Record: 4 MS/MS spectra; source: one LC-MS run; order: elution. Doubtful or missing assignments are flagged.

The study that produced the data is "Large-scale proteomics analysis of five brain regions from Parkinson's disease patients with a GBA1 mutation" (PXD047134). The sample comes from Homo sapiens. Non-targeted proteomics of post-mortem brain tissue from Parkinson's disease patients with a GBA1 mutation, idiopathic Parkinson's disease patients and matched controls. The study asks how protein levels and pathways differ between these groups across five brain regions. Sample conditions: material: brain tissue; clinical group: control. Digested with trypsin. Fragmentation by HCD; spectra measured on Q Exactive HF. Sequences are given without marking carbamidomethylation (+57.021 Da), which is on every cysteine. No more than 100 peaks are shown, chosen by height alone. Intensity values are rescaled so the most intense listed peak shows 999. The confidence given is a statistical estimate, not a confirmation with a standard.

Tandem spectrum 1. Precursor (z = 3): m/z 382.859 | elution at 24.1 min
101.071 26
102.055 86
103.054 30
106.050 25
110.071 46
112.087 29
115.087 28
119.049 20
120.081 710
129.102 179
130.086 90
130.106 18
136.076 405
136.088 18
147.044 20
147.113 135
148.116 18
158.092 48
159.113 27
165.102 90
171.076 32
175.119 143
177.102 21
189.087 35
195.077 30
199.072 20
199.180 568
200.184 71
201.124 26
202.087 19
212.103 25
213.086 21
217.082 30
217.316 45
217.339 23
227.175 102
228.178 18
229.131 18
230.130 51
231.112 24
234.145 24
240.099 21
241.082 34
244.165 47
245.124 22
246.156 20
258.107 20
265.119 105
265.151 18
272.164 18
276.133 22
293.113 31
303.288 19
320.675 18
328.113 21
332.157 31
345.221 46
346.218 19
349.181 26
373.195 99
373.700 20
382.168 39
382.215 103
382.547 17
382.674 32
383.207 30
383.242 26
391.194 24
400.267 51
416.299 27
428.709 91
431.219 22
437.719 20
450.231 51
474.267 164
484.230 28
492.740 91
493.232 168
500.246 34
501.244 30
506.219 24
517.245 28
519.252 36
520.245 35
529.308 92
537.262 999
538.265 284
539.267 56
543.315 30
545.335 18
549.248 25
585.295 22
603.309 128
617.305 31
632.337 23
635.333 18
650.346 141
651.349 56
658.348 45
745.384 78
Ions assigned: none made
Top candidate: no peptide assigned

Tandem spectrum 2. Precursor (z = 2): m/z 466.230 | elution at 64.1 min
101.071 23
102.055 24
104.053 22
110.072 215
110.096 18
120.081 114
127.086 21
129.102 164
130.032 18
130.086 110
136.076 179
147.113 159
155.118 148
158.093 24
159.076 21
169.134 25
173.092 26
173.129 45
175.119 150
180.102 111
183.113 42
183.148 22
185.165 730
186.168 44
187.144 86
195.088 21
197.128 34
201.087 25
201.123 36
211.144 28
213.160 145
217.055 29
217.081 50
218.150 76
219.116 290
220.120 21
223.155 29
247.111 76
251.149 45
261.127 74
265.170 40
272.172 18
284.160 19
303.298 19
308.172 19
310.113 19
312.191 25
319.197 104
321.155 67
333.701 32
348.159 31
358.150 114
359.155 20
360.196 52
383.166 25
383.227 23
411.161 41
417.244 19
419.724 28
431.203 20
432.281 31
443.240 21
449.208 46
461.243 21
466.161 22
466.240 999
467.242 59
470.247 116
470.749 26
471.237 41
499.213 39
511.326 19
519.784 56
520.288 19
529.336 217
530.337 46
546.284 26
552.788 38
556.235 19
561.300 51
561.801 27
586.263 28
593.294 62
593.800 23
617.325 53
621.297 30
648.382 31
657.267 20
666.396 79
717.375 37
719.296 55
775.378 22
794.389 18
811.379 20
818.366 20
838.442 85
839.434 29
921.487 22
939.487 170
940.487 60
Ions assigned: none made
Top candidate: no confident match
Part of the spectrum fits: VIM[Oxidation]VTGDHPITAK/3 at m/z 466.59, with 147.113 = y1 | 213.160 = b2 | 218.150 = y2 | 319.197 = y3 | 360.196 = b3 | 432.281 = y4 | 529.336 = y5 | 666.396 = y6 | 838.442 = y8 | 939.487 = y9

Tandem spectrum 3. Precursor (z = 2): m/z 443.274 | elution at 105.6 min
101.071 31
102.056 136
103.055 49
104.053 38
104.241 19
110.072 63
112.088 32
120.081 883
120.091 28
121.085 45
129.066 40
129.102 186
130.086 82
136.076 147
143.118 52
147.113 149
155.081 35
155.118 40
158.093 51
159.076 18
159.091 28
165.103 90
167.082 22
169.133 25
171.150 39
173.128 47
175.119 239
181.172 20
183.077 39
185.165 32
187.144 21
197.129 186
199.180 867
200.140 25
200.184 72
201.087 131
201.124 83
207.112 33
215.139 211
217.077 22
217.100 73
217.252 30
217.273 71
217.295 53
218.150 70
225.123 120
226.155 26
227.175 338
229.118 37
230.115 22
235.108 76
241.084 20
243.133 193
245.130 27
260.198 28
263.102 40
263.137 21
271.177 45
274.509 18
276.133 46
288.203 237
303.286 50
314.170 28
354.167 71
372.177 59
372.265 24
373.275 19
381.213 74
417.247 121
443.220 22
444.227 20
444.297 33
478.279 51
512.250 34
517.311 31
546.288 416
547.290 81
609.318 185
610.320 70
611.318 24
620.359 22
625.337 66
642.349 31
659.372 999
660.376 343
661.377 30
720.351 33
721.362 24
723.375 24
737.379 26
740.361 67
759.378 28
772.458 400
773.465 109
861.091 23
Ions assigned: 175.119 = y1 | 288.203 = y2 | 417.247 = y3 | 546.288 = y4 | 659.372 = y5 | 772.458 = y6 | 227.175 = b2 | 158.093 = y1-NH3 | 271.177 = y2-NH3 | 642.349 = y5-NH3 | 199.180 = a2 | 215.139 = internal-IE-CO | 225.123 = internal-IE-H2O | 243.133 = internal-IE | 354.167 = internal-IEE-H2O | 372.177 = internal-IEE | 102.056 = imm. E | 112.088 = imm. R-NH3 | 200.184 = a2 isotope | 547.290 = y4 isotope | 660.376 = y5 isotope | 661.377 = y5 2nd isotope | 773.465 = y6 isotope
Top candidate: ILIEELR
Assignment confidence: low
Runners-up: LILEELR [very low]
These differ only by I and L, which have the same mass.

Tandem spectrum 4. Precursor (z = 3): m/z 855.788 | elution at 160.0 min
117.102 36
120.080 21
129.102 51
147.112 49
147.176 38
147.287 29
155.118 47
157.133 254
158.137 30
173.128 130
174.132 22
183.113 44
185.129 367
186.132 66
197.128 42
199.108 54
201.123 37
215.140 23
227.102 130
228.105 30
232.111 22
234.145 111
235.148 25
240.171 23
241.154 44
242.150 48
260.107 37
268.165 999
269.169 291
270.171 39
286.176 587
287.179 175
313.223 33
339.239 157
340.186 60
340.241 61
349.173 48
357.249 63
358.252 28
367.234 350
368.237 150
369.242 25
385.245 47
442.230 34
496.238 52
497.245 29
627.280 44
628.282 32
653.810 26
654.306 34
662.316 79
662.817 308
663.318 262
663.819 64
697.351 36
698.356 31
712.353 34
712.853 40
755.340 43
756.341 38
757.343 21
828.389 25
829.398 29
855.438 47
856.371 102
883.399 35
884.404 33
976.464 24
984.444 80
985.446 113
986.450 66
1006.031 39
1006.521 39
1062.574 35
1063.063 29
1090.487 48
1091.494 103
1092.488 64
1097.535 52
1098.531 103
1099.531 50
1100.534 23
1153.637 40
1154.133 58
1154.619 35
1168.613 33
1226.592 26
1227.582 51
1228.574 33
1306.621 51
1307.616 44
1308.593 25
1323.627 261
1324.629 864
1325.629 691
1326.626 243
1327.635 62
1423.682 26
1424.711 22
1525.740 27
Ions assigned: none made
Top candidate: no reliable match
Part of the spectrum fits: ALTVPELTQQMFDSK/2 at m/z 854.43, with 147.112 = y1 | 185.129 = b2 | 234.145 = y2 | 286.176 = b3 | 349.173 = y3 | 385.245 = b4 | 496.238 = y4 | 627.280 = y5 | 755.340 = y6 | 883.399 = y7 | 984.444 = y8 | 1097.535 = y9 | 1323.627 = y11